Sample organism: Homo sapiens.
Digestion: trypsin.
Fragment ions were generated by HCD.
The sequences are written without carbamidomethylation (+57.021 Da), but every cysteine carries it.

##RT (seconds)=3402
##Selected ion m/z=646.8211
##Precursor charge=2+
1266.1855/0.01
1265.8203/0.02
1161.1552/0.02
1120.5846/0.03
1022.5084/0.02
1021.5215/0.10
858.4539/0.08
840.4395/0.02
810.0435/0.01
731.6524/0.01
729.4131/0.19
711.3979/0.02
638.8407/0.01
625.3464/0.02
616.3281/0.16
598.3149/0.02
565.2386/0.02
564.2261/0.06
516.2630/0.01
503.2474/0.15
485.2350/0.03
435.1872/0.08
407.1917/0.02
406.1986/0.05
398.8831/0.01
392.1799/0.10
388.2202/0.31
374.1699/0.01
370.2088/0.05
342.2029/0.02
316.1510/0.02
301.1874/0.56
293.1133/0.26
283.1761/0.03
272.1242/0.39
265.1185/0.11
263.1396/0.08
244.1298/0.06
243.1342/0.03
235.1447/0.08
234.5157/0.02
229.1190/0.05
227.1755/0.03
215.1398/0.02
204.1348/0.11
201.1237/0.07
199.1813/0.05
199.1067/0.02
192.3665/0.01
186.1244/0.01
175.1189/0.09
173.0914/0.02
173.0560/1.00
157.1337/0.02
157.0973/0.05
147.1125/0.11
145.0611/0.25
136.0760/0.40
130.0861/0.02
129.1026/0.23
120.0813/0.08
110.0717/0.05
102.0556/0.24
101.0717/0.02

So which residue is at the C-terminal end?
K, that is, lysine.

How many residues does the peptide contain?
Peptide length = 11 residues.

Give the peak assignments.
147.1125 = y1 +K; 204.1348 = y2 +G; 301.1874 = y3 +P; 388.2202 = y4 +S; 503.2474 = y5 +D; 616.3281 = y6 +L; 729.4131 = y7 +L; 858.4539 = y8 +E; 1021.5215 = y9 +Y; 1120.5846 = y10 +V; 173.0560 = b1 +[+43.0058]-E; 272.1242 = b2 +V; 435.1872 = b3 +Y; 564.2261 = b4 +E; 129.1026 = y1-H2O; 130.0861 = y1-NH3; 186.1244 = y2-H2O; 283.1761 = y3-H2O; 370.2088 = y4-H2O; 485.2350 = y5-H2O; 598.3149 = y6-H2O; 711.3979 = y7-H2O; 840.4395 = y8-H2O; 145.0611 = a1; 244.1298 = a2; 407.1917 = a3; 199.1813 = LL-CO internal; 201.1237 = LD-CO internal; 215.1398 = EL-CO internal; 227.1755 = LL internal; 229.1190 = LD internal; 235.1447 = VY-CO internal; 243.1342 = EL internal; 263.1396 = VY internal; 265.1185 = YE-CO internal; 293.1133 = YE internal; 316.1510 = LDS internal; 342.2029 = LLD internal; 374.1699 = VYE-H2O internal; 392.1799 = VYE internal; 406.1986 = YEL internal; 102.0556 = E immonium; 136.0760 = Y immonium

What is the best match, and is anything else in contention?
* [+43.0058]-EVYELLDSPGK (0.99)